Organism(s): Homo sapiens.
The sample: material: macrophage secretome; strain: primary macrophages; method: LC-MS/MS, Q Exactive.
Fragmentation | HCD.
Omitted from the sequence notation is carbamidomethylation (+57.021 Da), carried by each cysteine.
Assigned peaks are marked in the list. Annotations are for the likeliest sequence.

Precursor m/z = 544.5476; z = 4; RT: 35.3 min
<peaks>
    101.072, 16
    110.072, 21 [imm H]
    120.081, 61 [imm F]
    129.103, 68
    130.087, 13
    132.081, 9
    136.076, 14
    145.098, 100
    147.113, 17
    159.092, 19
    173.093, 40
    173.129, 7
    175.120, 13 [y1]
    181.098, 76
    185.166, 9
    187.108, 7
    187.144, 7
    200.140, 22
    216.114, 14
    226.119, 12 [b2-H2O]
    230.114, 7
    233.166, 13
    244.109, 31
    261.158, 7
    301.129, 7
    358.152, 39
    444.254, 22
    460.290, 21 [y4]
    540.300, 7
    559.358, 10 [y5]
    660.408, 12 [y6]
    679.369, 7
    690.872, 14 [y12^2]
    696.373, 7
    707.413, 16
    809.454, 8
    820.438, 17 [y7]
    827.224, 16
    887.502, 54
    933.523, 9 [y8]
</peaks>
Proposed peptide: DKSLHTLFGDKLCTVATLR
Match probability: 90%
Modified residues: only the fixed ones; Calculated mass: 2174.1518 Da; Share of listed intensity explained: 22%; Cleavages seen: 7 of 18; Source protein: Albumin (ALB, P02768); Precursor neutral mass: 2174.161 Da